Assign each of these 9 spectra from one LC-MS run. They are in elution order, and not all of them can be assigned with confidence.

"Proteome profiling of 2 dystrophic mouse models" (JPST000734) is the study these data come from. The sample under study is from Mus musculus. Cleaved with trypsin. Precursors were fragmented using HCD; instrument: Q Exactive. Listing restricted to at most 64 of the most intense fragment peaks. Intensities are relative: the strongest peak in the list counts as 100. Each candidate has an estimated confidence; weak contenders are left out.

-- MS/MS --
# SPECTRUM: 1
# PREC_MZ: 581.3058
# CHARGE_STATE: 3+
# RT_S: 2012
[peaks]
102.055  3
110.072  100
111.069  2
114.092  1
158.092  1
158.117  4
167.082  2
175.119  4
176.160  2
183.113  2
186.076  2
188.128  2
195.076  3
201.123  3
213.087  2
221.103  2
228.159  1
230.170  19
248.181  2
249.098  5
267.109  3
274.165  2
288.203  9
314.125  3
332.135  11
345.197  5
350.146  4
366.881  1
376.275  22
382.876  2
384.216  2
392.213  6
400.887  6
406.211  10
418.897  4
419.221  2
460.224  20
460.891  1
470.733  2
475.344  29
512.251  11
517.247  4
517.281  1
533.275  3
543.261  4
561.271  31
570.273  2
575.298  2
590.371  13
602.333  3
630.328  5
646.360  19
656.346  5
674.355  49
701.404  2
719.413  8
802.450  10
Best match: (+229.16)-DDTLHET(-18.01)EDVK(+229.16) (confidence 90%)
Theoretical neutral mass: 1740.8936 Da; From protein: Cytochrome b-c1 complex subunit 7 (Uqcrb, Q9D855)
Marked peaks: 110.072 -> imm. H; 674.355 -> b4; 561.271 -> b3; 475.344 -> y2; 376.275 -> y1; 460.224 -> b2; 230.170 -> whole tag; 646.360 -> a4; 590.371 -> y3; 512.251 -> b7 2+; 332.135 -> internal-HET(-18.01)-H2O; 406.211 -> b5 2+; 802.450 -> y5; 719.413 -> y4; 656.346 -> b4-H2O; 249.098 -> internal-HE-H2O; 345.197 -> b1; 543.261 -> b3-H2O; 350.146 -> internal-HET(-18.01); 102.055 -> imm. E; 195.076 -> internal-ET(-18.01)-H2O; 533.275 -> a3; 267.109 -> internal-HE; 470.733 -> b6 2+; 701.404 -> y4-H2O; 213.087 -> internal-ET(-18.01); 575.298 -> precursor-H2O 3+

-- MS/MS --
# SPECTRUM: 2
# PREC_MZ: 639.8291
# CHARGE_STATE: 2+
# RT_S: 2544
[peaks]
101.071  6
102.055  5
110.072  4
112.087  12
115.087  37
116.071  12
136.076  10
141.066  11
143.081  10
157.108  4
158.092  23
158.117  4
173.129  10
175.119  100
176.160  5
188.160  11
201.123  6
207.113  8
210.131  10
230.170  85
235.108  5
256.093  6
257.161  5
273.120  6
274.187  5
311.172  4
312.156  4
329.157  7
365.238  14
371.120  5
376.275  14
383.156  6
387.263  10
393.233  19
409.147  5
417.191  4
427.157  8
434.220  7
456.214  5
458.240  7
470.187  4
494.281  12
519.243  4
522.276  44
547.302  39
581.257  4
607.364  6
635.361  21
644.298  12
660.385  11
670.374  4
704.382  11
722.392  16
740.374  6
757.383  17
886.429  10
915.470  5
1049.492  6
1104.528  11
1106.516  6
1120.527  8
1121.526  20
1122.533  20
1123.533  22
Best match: (+229.16)-YEISIDGD(-18.01)R (confidence 45%); (+229.16)-YEISID(-18.01)GDR (confidence 40%); none of these (confidence 15%)
From protein: Titin (Ttn, A2ASS6)
Marked peaks for the first candidate: 175.119 -> y1; 230.170 -> whole tag; 522.276 -> b2; 158.092 -> y1-NH3; 635.361 -> b3; 393.233 -> b1; 757.383 -> y7; 722.392 -> b4; 365.238 -> a1; 112.087 -> imm. R-NH3; 494.281 -> a2; 644.298 -> y6; 704.382 -> b4-H2O; 173.129 -> internal-IS-CO; 136.076 -> imm. Y; 886.429 -> y8; 427.157 -> y4-NH3; 329.157 -> y3; 201.123 -> internal-IS; 607.364 -> a3; 383.156 -> internal-IDGD(-18.01); 102.055 -> imm. E; 157.108 -> y1-H2O

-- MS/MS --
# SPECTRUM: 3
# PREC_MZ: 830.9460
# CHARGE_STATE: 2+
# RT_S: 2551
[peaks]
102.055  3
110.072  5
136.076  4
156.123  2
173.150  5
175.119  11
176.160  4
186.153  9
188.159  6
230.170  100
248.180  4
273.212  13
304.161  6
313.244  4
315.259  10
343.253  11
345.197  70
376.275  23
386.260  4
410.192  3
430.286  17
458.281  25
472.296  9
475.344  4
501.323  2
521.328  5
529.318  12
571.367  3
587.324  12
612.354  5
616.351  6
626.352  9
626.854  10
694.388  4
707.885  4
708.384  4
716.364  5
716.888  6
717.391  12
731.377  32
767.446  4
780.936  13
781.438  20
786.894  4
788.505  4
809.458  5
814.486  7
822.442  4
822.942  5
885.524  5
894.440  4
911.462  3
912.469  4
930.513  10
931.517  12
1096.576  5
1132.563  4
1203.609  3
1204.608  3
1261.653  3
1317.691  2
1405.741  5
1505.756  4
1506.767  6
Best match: (+229.16)-DIASDYK(+100.02)YK(+229.16) (confidence 90%)
Theoretical neutral mass: 1659.8761 Da; From protein: Nebulin (Neb, A0A571BF58)
Marked peaks: 230.170 -> whole tag; 345.197 -> b1; 731.377 -> b5; 458.281 -> b2; 376.275 -> y1; 430.286 -> a2; 529.318 -> b3; 930.513 -> y4; 616.351 -> b4; 521.328 -> y2-H2O; 1132.563 -> y6; 767.446 -> y3; 894.440 -> b6; 136.076 -> imm. Y; 1204.608 -> y7 isotope; 1203.609 -> y7; 501.323 -> a3

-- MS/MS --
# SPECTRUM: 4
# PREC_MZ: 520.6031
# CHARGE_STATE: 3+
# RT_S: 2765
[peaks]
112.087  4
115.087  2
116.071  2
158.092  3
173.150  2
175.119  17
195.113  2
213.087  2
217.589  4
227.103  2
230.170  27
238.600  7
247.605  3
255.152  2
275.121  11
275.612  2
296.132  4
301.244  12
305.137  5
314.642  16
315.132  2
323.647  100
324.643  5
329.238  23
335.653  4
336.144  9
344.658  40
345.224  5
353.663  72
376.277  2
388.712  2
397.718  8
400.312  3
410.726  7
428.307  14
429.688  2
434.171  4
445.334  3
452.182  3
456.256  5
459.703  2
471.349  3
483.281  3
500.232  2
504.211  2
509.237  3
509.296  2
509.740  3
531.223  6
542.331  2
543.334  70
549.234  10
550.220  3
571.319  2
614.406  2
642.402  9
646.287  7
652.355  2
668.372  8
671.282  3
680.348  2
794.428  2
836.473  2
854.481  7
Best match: (+229.16)-VVDVPDPPEAVR with a calcium ion in place of two protons (+37.947 Da); the site is not settled (confidence 90%)
From protein: Myosin-binding protein C, fast-type (Mybpc2, Q5XKE0)
Marked peaks: 543.334 -> b3; 230.170 -> whole tag; 329.238 -> b1; 175.119 -> y1; 428.307 -> b2; 301.244 -> a1; 642.402 -> b4; 668.372 -> y6; 345.224 -> y3; 456.256 -> y4-H2O; 112.087 -> imm. R-NH3; 158.092 -> y1-NH3; 509.740 -> y9 2+ isotope; 509.237 -> y9 2+; 400.312 -> a2; 571.319 -> y5; 459.703 -> y8 2+; 500.232 -> y9-H2O 2+; 614.406 -> a4

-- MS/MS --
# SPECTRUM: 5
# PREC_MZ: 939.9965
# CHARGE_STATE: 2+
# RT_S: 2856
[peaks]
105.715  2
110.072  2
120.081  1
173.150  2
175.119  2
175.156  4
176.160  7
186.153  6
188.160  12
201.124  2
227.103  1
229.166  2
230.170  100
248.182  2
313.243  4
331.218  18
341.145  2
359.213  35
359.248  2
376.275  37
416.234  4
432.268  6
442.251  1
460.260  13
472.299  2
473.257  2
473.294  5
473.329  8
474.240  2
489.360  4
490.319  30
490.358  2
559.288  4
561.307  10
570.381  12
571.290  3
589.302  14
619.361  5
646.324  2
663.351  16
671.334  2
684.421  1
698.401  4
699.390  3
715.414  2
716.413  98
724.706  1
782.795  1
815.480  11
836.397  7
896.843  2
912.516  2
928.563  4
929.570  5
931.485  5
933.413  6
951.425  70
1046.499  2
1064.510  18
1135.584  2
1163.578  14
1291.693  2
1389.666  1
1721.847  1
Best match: (+229.16)-ETEGW(+3.99)DIVPENK(+229.16) (confidence 90%)
Theoretical neutral mass: 1877.9777 Da
Marked peaks: 230.170 -> whole tag; 716.413 -> y4; 951.425 -> b6; 376.275 -> y1; 359.213 -> b1; 490.319 -> y2; 1064.510 -> b7; 331.218 -> a1; 1163.578 -> b8; 589.302 -> b3; 460.260 -> b2; 815.480 -> y5; 561.307 -> a3; 836.397 -> b5; 933.413 -> b6-H2O; 432.268 -> a2; 931.485 -> precursor-NH3 2+; 473.294 -> y2-NH3; 619.361 -> y3; 929.570 -> y6 isotope; 928.563 -> y6; 698.401 -> y4-H2O; 699.390 -> y4-NH3; 571.290 -> b3-H2O; 1046.499 -> b7-H2O; 646.324 -> b4; 341.145 -> internal-PEN; 1135.584 -> a8; 359.248 -> y1-NH3; 227.103 -> internal-PE; 442.251 -> b2-H2O; 1389.666 -> b10

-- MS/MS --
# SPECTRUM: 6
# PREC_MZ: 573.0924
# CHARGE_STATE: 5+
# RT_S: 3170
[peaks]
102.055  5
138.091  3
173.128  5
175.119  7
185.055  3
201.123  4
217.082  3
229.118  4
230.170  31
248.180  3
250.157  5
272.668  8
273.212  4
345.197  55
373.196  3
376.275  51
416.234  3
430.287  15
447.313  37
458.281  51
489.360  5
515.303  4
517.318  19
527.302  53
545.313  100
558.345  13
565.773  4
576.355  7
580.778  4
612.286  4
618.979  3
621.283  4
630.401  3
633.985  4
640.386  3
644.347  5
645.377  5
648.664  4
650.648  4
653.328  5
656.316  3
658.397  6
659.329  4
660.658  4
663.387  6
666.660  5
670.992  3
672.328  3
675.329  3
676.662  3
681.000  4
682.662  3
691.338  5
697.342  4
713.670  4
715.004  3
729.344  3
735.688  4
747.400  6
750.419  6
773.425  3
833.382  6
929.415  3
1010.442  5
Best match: (+229.16)-DLSIDDTSQIRVEAMGISSEAK(+229.16) + a calcium ion in place of two protons (+37.947 Da) (site open) (confidence 40%); none of these (confidence 60%)
Marked peaks: 545.313 -> b3; 345.197 -> b1; 527.302 -> b3-H2O; 458.281 -> b2; 376.275 -> y1; 447.313 -> y2; 230.170 -> whole tag; 517.318 -> a3; 430.287 -> a2; 558.345 -> y3-H2O; 576.355 -> y3; 750.419 -> y5; 663.387 -> y4; 658.397 -> b4; 645.377 -> y4-H2O; 102.055 -> imm. E; 173.128 -> internal-LS-CO; 229.118 -> internal-ID; 201.123 -> internal-LS; 630.401 -> a4; 773.425 -> b5; 217.082 -> internal-DT; 640.386 -> b4-H2O

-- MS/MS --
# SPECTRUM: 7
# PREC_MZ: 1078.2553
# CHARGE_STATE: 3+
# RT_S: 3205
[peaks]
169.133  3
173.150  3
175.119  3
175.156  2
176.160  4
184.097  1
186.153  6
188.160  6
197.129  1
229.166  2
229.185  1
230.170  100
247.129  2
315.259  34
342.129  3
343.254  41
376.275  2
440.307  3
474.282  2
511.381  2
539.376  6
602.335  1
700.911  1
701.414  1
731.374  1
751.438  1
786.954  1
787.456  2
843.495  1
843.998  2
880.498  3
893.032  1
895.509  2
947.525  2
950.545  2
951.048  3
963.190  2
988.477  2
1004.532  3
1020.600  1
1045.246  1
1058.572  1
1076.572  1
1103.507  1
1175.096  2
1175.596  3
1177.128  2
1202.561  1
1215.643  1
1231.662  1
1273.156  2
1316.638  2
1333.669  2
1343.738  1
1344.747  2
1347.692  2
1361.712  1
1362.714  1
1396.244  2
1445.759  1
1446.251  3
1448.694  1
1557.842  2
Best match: (+229.16)-IPVPEDK(+229.16)YTALVDQEEK(+100.02)EDVK(+229.16) (confidence 90%)
Theoretical neutral mass: 3231.7371 Da; From protein: ATP synthase peripheral stalk subunit d, mitochondrial (Atp5pd, Q9DCX2)
Marked peaks: 230.170 -> whole tag; 343.254 -> b1; 315.259 -> a1; 539.376 -> b3; 880.498 -> b6; 1446.251 -> y20 2+ isotope; 440.307 -> b2; 342.129 -> internal-PED; 951.048 -> b13 2+ isotope; 947.525 -> y5; 511.381 -> a3; 376.275 -> y1; 843.998 -> b11 2+ isotope; 1347.692 -> y18 2+; 950.545 -> b13 2+; 787.456 -> b10 2+ isotope; 1316.638 -> y8-NH3; 1333.669 -> y8; 895.509 -> internal-PVPEDK(+229.16); 1177.128 -> y15 2+; 1448.694 -> y9; 751.438 -> b9 2+; 1445.759 -> y20 2+; 701.414 -> b8 2+ isotope; 843.495 -> b11 2+; 602.335 -> internal-EDK(+229.16); 1076.572 -> y6; 700.911 -> b8 2+; 893.032 -> b12 2+; 786.954 -> b10 2+

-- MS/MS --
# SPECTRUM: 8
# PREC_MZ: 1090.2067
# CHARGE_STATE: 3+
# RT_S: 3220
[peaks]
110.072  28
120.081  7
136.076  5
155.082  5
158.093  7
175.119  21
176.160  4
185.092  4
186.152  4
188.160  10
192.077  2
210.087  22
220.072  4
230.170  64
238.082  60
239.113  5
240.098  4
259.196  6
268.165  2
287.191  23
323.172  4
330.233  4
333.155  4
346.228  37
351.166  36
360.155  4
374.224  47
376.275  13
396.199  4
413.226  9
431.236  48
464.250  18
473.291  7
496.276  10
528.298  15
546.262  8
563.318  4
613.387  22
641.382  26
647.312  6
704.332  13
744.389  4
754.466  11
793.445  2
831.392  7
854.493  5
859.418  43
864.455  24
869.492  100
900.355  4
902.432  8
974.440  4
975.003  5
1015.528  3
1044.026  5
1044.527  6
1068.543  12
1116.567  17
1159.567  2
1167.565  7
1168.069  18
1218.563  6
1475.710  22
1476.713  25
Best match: (+229.16)-GSPGLLDPC(+57.02)EK(+229.16)DPFDTLATM(+15.99)TDQQR selected as M+2 (confidence 95%)
Theoretical neutral mass: 3265.6001 Da; From protein: Zinc finger RNA-binding protein (Zfr, O88532)
Marked peaks: 869.492 -> b7; 230.170 -> whole tag; 431.236 -> y3; 374.224 -> b2; 859.418 -> internal-PC(+57.02)EK(+229.16)D; 346.228 -> a2; 641.382 -> b5; 1476.713 -> y13-CH4SO isotope; 864.455 -> b12 2+; 287.191 -> b1; 1475.710 -> y13-CH4SO; 613.387 -> a5; 175.119 -> y1; 1116.567 -> y10-CH4SO; 528.298 -> b4; 754.466 -> b6; 496.276 -> internal-PGLLD; 413.226 -> y3-H2O; 546.262 -> y4; 902.432 -> y8-CH4SO; 831.392 -> y7-CH4SO; 120.081 -> imm. F; 158.093 -> y1-NH3; 473.291 -> internal-K(+229.16)D; 1044.527 -> b15 2+ isotope; 259.196 -> a1; 647.312 -> y5; 155.082 -> internal-PG; 1044.026 -> b15 2+; 744.389 -> internal-PC(+57.02)EK(+229.16); 360.155 -> internal-DPF; 185.092 -> internal-SP; 268.165 -> internal-PGL

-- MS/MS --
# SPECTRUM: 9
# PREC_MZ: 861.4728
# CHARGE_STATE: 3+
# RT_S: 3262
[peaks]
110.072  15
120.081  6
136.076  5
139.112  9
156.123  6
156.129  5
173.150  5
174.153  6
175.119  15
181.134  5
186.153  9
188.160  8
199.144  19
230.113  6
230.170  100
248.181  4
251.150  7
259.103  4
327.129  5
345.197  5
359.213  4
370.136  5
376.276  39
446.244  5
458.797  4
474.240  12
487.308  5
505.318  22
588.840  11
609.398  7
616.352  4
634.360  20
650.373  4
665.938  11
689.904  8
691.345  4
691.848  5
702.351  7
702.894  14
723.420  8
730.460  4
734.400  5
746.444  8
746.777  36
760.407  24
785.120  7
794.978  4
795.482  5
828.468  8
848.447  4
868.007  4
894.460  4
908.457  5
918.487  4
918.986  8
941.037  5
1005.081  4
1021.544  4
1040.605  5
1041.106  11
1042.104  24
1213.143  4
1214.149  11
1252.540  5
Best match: (+229.16)-EDK(+100.02)YEEEIK(+229.16)LLEEK(+229.16) (confidence 90%)
Theoretical neutral mass: 2581.3983 Da; From protein: Tropomyosin beta chain (Tpm2, P58774)
Marked peaks: 230.170 -> whole tag; 376.276 -> y1; 505.318 -> y2; 634.360 -> y3; 474.240 -> b2; 665.938 -> y7 2+; 918.986 -> b10 2+ isotope; 702.351 -> b3; 609.398 -> y6 2+; 446.244 -> a2; 136.076 -> imm. Y; 941.037 -> y11 2+; 487.308 -> y2-H2O; 795.482 -> y9 2+ isotope; 1252.540 -> b7; 359.213 -> b1; 616.352 -> y3-H2O; 730.460 -> y8 2+; 918.487 -> b10 2+; 794.978 -> y9 2+